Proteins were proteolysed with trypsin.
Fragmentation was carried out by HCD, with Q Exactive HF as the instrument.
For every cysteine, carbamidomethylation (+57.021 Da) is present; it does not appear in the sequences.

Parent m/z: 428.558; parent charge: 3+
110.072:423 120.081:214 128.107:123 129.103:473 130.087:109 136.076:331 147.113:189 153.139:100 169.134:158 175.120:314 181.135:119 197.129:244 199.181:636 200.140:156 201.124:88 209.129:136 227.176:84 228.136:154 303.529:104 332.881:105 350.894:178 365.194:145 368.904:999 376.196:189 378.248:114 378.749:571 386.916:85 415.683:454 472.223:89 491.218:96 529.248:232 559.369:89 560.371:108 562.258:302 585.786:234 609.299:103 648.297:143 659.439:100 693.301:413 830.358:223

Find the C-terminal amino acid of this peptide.
It is arginine (R).

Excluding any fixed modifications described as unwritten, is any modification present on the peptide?
Negative.

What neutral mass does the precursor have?
1282.652 Da. Working: subtract the proton mass 1.00728 from the m/z, then multiply by 3.

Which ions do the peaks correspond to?
y1 +R (175.12) | y3 +SN (376.20) | y4 +D (491.22) | y5 +A (562.26) | y6 +M (693.30) | y7 +H (830.36) | y7++ (415.68) | y8++ +L (472.22) | y9++ +N (529.25) | y10++ +L (585.79) | b2 +LL (227.18) | a2 (199.18) | LN-CO internal (200.14) | LN internal (228.14) | NLH internal (365.19) | Imm-H (110.07)

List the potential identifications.
1) LLNLHMADSNR (confidence 0.99)

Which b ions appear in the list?
b2.